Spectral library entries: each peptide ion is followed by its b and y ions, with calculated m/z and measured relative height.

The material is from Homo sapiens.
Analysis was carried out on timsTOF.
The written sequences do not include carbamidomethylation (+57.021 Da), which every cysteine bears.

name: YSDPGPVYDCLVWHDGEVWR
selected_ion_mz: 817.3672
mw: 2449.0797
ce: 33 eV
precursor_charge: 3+
data:
- Mz: 251.1026
  int: 297
  ion: "b2"
- Mz: 366.1296
  int: 519
  ion: "b3"
- Mz: 449.7119
  int: 259
  ion: "y7²⁺"
- Mz: 460.2667
  int: 297
  ion: "y3"
- Mz: 463.1823
  int: 118
  ion: "b4"
- Mz: 520.2038
  int: 221
  ion: "b5"
- Mz: 542.7516
  int: 318
  ion: "y8²⁺"
- Mz: 589.3093
  int: 173
  ion: "y4"
- Mz: 592.2858
  int: 176
  ion: "y9²⁺"
- Mz: 617.2566
  int: 145
  ion: "b6"
- Mz: 646.3307
  int: 142
  ion: "y5"
- Mz: 648.8278
  int: 332
  ion: "y10²⁺"
- Mz: 716.3250
  int: 135
  ion: "b7"
- Mz: 728.8431
  int: 439
  ion: "y11²⁺"
- Mz: 761.3577
  int: 643
  ion: "y6"
- Mz: 786.3566
  int: 415
  ion: "y12²⁺"
- Mz: 845.3719
  int: 287
  ion: "b14²⁺"
- Mz: 867.8883
  int: 515
  ion: "y13²⁺"
- Mz: 879.3883
  int: 180
  ion: "b8"
- Mz: 898.4166
  int: 232
  ion: "y7"
- Mz: 902.8854
  int: 169
  ion: "b15²⁺"
- Mz: 917.4225
  int: 321
  ion: "y14²⁺"
- Mz: 965.9489
  int: 211
  ion: "y15²⁺"
- Mz: 994.4153
  int: 252
  ion: "b9"
- Mz: 994.4596
  int: 999
  ion: "y16²⁺"
- Mz: 1042.9860
  int: 398
  ion: "y17²⁺"
- Mz: 1084.4958
  int: 225
  ion: "y8"
- Mz: 1100.4995
  int: 311
  ion: "y18²⁺"
- Mz: 1144.0155
  int: 321
  ion: "y19²⁺"
- Mz: 1154.4459
  int: 187
  ion: "b10"
- Mz: 1366.5984
  int: 190
  ion: "b12"
- Mz: 1552.6777
  int: 166
  ion: "b13"
- Mz: 1571.7059
  int: 114
  ion: "y12"

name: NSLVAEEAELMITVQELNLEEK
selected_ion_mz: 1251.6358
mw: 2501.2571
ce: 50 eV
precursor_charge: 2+
data:
- Mz: 315.1663
  int: 632
  ion: "b3"
- Mz: 405.1980
  int: 724
  ion: "y3"
- Mz: 414.2347
  int: 825
  ion: "b4"
- Mz: 485.2718
  int: 467
  ion: "b5"
- Mz: 518.2820
  int: 330
  ion: "y4"
- Mz: 614.3144
  int: 596
  ion: "b6"
- Mz: 632.3250
  int: 422
  ion: "y5"
- Mz: 743.3570
  int: 321
  ion: "b7"
- Mz: 745.4091
  int: 678
  ion: "y6"
- Mz: 814.3941
  int: 724
  ion: "b8"
- Mz: 874.4517
  int: 412
  ion: "y7"
- Mz: 943.4367
  int: 358
  ion: "b9"
- Mz: 1002.5102
  int: 999
  ion: "y8"
- Mz: 1056.5208
  int: 651
  ion: "b10"
- Mz: 1101.5786
  int: 550
  ion: "y9"
- Mz: 1187.5613
  int: 614
  ion: "b11"
- Mz: 1202.6263
  int: 513
  ion: "y10"
- Mz: 1300.6454
  int: 403
  ion: "b12"
- Mz: 1315.7103
  int: 477
  ion: "y11"
- Mz: 1446.7509
  int: 321
  ion: "y12"

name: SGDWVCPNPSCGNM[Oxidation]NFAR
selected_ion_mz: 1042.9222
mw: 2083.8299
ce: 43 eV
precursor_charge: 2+
data:
- Mz: 446.1670
  int: 700
  ion: "b4"
- Mz: 545.2354
  int: 344
  ion: "b5"
- Mz: 654.3028
  int: 247
  ion: "y5"
- Mz: 705.2661
  int: 999
  ion: "b6"
- Mz: 916.3618
  int: 477
  ion: "b8"
- Mz: 1100.4465
  int: 172
  ion: "b10"
- Mz: 1169.4827
  int: 528
  ion: "y10"
- Mz: 1260.4772
  int: 235
  ion: "b11"
- Mz: 1380.5784
  int: 241
  ion: "y12"
- Mz: 1540.6090
  int: 224
  ion: "y13"

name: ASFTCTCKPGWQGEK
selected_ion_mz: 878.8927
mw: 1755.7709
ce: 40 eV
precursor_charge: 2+
data:
- Mz: 333.1768
  int: 886
  ion: "y3"
- Mz: 407.1925
  int: 999
  ion: "b4"
- Mz: 647.3148
  int: 530
  ion: "y5"
- Mz: 668.2708
  int: 990
  ion: "b6"
- Mz: 801.3890
  int: 547
  ion: "y7"
- Mz: 929.4839
  int: 365
  ion: "y8"
- Mz: 956.3964
  int: 417
  ion: "b8"
- Mz: 1110.4707
  int: 348
  ion: "b10"
- Mz: 1190.5623
  int: 469
  ion: "y10"
- Mz: 1350.5929
  int: 469
  ion: "y11"
- Mz: 1424.6085
  int: 930
  ion: "b12"
- Mz: 1481.6300
  int: 434
  ion: "b13"

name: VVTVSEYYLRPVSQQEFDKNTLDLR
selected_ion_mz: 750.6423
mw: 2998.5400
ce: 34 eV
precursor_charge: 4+
data:
- Mz: 199.1441
  int: 333
  ion: "b2"
- Mz: 288.2030
  int: 432
  ion: "y2"
- Mz: 300.1918
  int: 890
  ion: "b3"
- Mz: 399.2602
  int: 370
  ion: "b4"
- Mz: 403.2299
  int: 234
  ion: "y3"
- Mz: 430.2534
  int: 806
  ion: "y7²⁺"
- Mz: 486.2922
  int: 312
  ion: "b5"
- Mz: 487.7669
  int: 661
  ion: "y8²⁺"
- Mz: 561.3011
  int: 567
  ion: "y9²⁺"
- Mz: 605.8270
  int: 385
  ion: "b10²⁺"
- Mz: 615.3348
  int: 312
  ion: "b6"
- Mz: 617.3617
  int: 370
  ion: "y5"
- Mz: 689.8517
  int: 677
  ion: "y11²⁺"
- Mz: 731.4046
  int: 734
  ion: "y6"
- Mz: 747.4036
  int: 489
  ion: "b13²⁺"
- Mz: 797.3970
  int: 884
  ion: "y13²⁺"
- Mz: 811.4329
  int: 239
  ion: "b14²⁺"
- Mz: 859.4996
  int: 317
  ion: "y7"
- Mz: 875.4622
  int: 515
  ion: "b15²⁺"
- Mz: 895.4576
  int: 999
  ion: "y15²⁺"
- Mz: 973.5081
  int: 552
  ion: "y16²⁺"
- Mz: 974.5266
  int: 557
  ion: "y8"
- Mz: 1013.5176
  int: 380
  ion: "b17²⁺"
- Mz: 1111.5818
  int: 515
  ion: "y18²⁺"
- Mz: 1121.5950
  int: 203
  ion: "y9"
- Mz: 1135.0786
  int: 302
  ion: "b19²⁺"
- Mz: 1193.1135
  int: 323
  ion: "y19²⁺"
- Mz: 1210.6466
  int: 390
  ion: "b10"
- Mz: 1250.6376
  int: 203
  ion: "y10"
- Mz: 1257.6348
  int: 406
  ion: "y20²⁺"
- Mz: 1301.1508
  int: 380
  ion: "y21²⁺"
- Mz: 1350.6851
  int: 135
  ion: "y22²⁺"